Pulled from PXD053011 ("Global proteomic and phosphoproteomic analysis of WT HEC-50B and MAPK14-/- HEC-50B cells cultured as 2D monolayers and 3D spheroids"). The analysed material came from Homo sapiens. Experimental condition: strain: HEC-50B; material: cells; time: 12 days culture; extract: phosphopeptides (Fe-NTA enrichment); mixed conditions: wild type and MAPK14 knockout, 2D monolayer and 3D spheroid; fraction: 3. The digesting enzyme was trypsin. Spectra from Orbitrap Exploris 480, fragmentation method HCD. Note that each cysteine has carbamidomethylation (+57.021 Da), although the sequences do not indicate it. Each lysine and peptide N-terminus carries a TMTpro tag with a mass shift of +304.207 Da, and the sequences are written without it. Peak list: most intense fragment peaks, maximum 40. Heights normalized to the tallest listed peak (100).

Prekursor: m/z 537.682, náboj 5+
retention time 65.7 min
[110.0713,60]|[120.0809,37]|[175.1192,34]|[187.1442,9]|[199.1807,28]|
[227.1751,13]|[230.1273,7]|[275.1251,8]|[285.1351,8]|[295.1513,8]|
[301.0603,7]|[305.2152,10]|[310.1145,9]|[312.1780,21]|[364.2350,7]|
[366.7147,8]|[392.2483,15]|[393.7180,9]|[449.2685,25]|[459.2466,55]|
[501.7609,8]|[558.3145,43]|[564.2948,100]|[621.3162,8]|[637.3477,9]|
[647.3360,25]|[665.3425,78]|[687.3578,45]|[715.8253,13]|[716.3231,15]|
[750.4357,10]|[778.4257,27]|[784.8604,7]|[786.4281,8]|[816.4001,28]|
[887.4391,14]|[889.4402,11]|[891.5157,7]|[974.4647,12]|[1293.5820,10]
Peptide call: SGDTLLLLHHGDFSAEEVFHR
ID confidence: 0.99
Mods: only the fixed ones
Elemental formula: C114[13C]7H183N31[15N]2O36
Monoisotopic mass: 2683.3679 Da
Bonds covered: 16 of 20
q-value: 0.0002
Protein match: Transmembrane protein 43 (TMEM43, Q9BTV4)
Location: 279-299
Measured neutral mass: 2683.374 Da
Peak assignments:
m/z 110.0713: imm. H
m/z 120.0809: imm. F
m/z 175.1192: y1
m/z 199.1807: internal LL-CO
m/z 227.1751: internal LL
m/z 230.1273: y3²⁺
m/z 275.1251: internal HH
m/z 285.1351: internal FH
m/z 295.1513: y2-NH3
m/z 305.2152: intact tag
m/z 310.1145: internal HGD
m/z 312.1780: y2
m/z 364.2350: internal LLH
m/z 392.2483: b1
m/z 449.2685: b2
m/z 459.2466: y3
m/z 558.3145: y4
m/z 564.2948: b3
m/z 637.3477: a4
m/z 647.3360: b4-H2O
m/z 665.3425: b4
m/z 687.3578: y5
m/z 715.8253: y12²⁺
m/z 716.3231: y12²⁺ iso1
m/z 750.4357: a5
m/z 778.4257: b5
m/z 816.4001: y6
m/z 887.4391: y7
m/z 891.5157: b6
m/z 974.4647: y8
m/z 1293.5820: y11